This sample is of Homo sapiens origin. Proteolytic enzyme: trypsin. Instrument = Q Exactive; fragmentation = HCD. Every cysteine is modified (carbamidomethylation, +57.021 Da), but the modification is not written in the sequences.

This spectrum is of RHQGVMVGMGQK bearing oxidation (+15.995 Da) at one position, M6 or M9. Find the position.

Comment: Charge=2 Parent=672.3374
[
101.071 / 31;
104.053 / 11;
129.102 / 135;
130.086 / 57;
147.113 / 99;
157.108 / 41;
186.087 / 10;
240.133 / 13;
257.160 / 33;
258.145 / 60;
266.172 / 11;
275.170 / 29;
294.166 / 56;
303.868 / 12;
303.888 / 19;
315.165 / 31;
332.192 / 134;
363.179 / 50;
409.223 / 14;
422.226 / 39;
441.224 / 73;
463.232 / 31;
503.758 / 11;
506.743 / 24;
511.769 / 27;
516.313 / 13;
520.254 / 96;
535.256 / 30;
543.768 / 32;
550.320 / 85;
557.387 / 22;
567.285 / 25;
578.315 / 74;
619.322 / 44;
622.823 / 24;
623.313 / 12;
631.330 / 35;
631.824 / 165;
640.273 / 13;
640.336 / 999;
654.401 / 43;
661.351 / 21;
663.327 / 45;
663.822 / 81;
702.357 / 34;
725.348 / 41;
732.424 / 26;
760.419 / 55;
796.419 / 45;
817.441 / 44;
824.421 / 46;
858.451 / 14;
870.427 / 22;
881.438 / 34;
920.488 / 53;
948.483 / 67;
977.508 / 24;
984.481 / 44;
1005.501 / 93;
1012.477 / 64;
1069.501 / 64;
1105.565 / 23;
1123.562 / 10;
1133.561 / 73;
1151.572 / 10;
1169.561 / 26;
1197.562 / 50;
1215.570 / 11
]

Compatible with b_6²⁺ at 363.179, b_8²⁺ at 441.224 and y_5 at 520.254: M6. Not compatible: M9. The modification lies on M6, hence RHQGVM[+15.9949]VGMGQK.

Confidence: secure
Assigned peaks:
101.071 immonium Q
104.053 immonium M
129.102 y_1-H2O
130.086 y_1-NH3
147.113 y_1
257.160 y_2-H2O
258.145 y_2-NH3
266.172 a_2
275.170 y_2
294.166 b_2
315.165 y_3-NH3
332.192 y_3
363.179 b_6²⁺
422.226 b_3
441.224 b_8²⁺
463.232 y_4
506.743 b_9²⁺
520.254 y_5
535.256 b_10²⁺
550.320 a_5
578.315 b_5
619.322 y_6
640.336 precursor-CH4SO²⁺
661.351 b_6-CH4SO
663.327 precursor-H2O²⁺
663.822 precursor-NH3²⁺
702.357 y_7-CH4SO
725.348 b_6
760.419 b_7-CH4SO
796.419 a_7
817.441 b_8-CH4SO
824.421 b_7
858.451 y_9-CH4SO
881.438 b_8
948.483 b_9-CH4SO
984.481 a_9
1005.501 b_10-CH4SO
1012.477 b_9
1069.501 b_10
1123.562 y_11-CH4SO
1133.561 b_11-CH4SO
1169.561 a_11
1197.562 b_11